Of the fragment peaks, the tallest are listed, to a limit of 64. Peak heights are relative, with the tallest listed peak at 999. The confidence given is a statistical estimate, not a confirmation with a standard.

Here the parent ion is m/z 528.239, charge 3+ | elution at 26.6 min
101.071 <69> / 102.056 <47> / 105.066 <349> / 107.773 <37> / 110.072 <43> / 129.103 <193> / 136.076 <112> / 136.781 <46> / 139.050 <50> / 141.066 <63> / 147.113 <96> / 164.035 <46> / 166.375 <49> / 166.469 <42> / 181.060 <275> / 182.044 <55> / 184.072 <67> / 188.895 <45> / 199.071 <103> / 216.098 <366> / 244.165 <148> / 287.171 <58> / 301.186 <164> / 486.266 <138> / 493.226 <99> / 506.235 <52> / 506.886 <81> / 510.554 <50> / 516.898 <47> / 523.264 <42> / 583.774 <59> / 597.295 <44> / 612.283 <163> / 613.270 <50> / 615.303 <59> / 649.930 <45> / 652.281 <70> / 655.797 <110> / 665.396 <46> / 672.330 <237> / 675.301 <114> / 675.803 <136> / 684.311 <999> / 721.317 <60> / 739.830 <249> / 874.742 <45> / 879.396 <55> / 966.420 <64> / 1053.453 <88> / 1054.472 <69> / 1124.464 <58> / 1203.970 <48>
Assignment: unknown
Neutral mass: 1581.695 Da

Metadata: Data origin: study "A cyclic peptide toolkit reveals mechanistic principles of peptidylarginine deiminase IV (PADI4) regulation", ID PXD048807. The sample material stems from Mus musculus. Conditions of this sample: strain: E14 mouse embryonic stem cells; material: cell lysate; genotype: stable expression of human PADI4; extract: cyclic peptide pull-down. Proteins were subjected to digestion with trypsin. MS2 spectra: HCD, acquired on Q Exactive.